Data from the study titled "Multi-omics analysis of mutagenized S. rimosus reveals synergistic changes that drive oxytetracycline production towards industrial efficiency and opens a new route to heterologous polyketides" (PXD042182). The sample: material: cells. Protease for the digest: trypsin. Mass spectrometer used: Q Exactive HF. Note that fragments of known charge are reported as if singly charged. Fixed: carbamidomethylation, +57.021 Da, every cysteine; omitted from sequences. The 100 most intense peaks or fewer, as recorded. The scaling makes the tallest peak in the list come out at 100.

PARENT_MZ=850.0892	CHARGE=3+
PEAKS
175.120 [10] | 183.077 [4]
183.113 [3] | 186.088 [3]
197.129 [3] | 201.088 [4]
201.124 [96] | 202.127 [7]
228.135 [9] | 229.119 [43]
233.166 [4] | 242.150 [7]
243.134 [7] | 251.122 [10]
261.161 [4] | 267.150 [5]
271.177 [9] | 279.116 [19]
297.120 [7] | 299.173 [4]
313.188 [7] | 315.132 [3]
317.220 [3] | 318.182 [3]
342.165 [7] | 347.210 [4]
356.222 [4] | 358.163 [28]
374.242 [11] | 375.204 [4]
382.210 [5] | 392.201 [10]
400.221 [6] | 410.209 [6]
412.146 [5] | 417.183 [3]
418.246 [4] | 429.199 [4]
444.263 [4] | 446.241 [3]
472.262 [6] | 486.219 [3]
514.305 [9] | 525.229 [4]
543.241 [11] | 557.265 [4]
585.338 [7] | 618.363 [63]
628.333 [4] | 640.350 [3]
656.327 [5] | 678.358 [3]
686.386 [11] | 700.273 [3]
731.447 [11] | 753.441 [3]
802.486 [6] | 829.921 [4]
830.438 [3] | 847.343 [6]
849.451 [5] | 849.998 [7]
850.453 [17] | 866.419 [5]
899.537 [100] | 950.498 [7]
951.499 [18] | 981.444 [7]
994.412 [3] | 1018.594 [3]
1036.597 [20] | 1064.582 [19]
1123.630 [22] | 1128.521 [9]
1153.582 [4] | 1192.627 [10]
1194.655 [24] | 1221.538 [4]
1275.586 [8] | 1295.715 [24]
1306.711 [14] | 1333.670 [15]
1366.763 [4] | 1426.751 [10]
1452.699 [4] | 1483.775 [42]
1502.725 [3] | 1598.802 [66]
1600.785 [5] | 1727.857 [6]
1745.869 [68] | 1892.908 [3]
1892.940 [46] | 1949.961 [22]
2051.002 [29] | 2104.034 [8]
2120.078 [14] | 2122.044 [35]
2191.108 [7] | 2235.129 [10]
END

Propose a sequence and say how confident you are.
- DIEAGGLFFN(deam)GMTASHPALPFGGIK (confidence 98%)

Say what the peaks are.
183.077 int. EA-H2O, 186.088 int. AGG, 201.088 int. EA, 201.124 a2, 202.127 a2 M+1, 228.135 int. GGL, 229.119 b2, 243.134 int. IE, 261.161 y5++, 299.173 int. AGGL, 315.132 int. EAGG, 317.220 y3, 318.182 int. GLF, 358.163 b3, 374.242 y4, 375.204 int. GGLF, 429.199 b4, 486.219 b5, 525.229 b6-H2O, 543.241 b6, 618.363 y6, 628.333 a7, 656.327 b7, 731.447 y7, 802.486 y8, 899.537 y9, 1036.597 y10, 1123.630 y11, 1194.655 y12, 1295.715 y13, 1426.751 y14, 1483.775 y15, 1598.802 y16, 1727.857 y17-H2O, 1745.869 y17, 1892.940 y18, 2120.078 y21, 2191.108 y22

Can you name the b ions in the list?
b2, b3, b4, b5, b6 and b7.

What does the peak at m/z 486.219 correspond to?
m/z 486.219 is due to b5, that is, the first 5 residues (DIEAG), charge 1+.

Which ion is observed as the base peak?
The ion y9 accounts for m/z 899.537: the last 9 residues (PALPFGGIK), charge 1+.